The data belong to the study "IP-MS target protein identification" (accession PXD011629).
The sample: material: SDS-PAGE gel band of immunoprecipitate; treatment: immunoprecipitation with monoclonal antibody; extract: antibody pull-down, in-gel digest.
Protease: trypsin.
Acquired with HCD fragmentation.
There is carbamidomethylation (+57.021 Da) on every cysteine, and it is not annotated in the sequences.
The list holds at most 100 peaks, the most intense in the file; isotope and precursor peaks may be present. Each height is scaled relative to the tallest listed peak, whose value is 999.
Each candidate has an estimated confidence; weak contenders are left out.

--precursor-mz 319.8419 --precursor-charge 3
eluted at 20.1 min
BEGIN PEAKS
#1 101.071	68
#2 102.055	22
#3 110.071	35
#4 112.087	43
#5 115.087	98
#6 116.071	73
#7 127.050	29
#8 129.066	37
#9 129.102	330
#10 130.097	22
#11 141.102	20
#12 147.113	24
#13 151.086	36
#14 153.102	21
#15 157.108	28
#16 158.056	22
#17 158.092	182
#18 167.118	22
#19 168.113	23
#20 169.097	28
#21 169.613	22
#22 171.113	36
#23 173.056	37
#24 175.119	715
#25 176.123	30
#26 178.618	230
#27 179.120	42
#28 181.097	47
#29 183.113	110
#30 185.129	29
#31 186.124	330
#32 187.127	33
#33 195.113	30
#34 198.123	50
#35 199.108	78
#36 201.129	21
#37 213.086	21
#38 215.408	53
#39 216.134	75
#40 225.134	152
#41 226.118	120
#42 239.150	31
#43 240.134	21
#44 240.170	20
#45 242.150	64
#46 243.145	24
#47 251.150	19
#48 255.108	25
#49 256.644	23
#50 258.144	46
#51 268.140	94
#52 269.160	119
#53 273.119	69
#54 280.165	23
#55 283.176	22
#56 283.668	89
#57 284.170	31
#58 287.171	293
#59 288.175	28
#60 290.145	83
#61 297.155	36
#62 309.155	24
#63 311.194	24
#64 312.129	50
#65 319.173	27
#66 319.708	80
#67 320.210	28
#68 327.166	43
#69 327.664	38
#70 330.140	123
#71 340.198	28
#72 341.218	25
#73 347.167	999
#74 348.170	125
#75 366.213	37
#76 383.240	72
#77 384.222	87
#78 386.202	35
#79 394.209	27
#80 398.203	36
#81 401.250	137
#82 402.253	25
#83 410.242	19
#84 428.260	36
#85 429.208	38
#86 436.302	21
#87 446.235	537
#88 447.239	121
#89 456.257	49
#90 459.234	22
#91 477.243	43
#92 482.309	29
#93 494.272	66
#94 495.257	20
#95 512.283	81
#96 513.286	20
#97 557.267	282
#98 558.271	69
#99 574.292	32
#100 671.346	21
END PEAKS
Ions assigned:
m/z 175.119: y1
m/z 290.145: y2
m/z 347.167: y3
m/z 446.235: y4
m/z 574.292: y5
m/z 671.346: y6
m/z 186.124: b2
m/z 287.171: b3
m/z 384.222: b4
m/z 512.283: b5
m/z 256.644: b5^2
m/z 157.108: y1-H2O
m/z 158.092: y1-NH3
m/z 273.119: y2-NH3
m/z 330.140: y3-NH3
m/z 429.208: y4-NH3
m/z 557.267: y5-NH3
m/z 327.664: y6-NH3^2
m/z 168.113: b2-H2O
m/z 169.097: b2-NH3
m/z 269.160: b3-H2O
m/z 366.213: b4-H2O
m/z 494.272: b5-H2O
m/z 495.257: b5-NH3
m/z 171.113: internal TP-CO
m/z 173.056: internal GD
m/z 181.097: internal TP-H2O
m/z 198.123: internal PQ-CO
m/z 199.108: internal TP
m/z 226.118: internal PQ
m/z 309.155: internal TPQ-H2O
m/z 327.166: internal TPQ
m/z 101.071: immonium Q
m/z 112.087: immonium R-NH3
m/z 176.123: y1 iso1
m/z 187.127: b2 iso1
m/z 288.175: b3 iso1
m/z 348.170: y3 iso1
m/z 447.239: y4 iso1
m/z 513.286: b5 iso1
m/z 558.271: y5-NH3 iso1
Top candidate: GKTPQVGDR (prob. 99%)
Modifications: none; Chemical formula: C39H68N14O14; Mass error: -0.1 ppm; Cleavages seen: 7 of 8; Neutral mass: 956.504 Da; Order taken from the database: G1-K2